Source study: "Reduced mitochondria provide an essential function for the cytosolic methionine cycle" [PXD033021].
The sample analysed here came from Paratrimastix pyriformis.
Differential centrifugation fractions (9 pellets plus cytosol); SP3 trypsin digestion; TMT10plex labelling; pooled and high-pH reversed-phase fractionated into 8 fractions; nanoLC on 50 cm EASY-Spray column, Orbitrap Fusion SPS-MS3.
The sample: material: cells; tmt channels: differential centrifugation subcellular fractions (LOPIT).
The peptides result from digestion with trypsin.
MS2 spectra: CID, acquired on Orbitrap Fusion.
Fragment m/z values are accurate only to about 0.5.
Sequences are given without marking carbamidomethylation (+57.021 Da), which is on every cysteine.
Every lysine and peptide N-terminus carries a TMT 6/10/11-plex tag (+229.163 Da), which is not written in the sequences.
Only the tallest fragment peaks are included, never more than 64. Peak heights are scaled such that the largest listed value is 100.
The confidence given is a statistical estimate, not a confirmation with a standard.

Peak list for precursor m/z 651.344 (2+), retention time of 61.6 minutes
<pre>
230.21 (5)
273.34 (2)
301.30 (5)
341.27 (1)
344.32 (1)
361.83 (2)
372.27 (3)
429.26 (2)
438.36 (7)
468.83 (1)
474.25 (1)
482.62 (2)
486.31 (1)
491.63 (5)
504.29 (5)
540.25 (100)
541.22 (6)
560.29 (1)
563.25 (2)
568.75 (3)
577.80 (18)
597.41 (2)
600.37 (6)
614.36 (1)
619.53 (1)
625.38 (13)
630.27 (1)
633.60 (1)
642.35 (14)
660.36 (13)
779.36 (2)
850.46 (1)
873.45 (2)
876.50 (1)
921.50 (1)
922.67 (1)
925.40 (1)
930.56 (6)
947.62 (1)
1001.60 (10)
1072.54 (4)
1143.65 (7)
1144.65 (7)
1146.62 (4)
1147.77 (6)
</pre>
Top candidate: AAGGRPPGADGF 99%
PTMs: only the fixed ones
Molecular formula: C54[13C]4H89N16[15N]O17
Calculated mass: 1300.6727 Da
Bonds covered: 5 of 11
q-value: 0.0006
Source protein: L-type lectin-like domain-containing protein (PAPYR_3401, A0ABQ8URN2)
Protein's organism: Paratrimastix pyriformis
Residues whose order the peaks leave open: G3-R5, P7-D10, G11-F12
Fragment annotation: 273.34 (a1) | 301.30 (b1) | 372.27 (b2) | 540.25 (b10++) | 563.25 (y6) | 625.38 (b5-NH3) | 660.36 (y7) | 930.56 (y10) | 1001.60 (y11)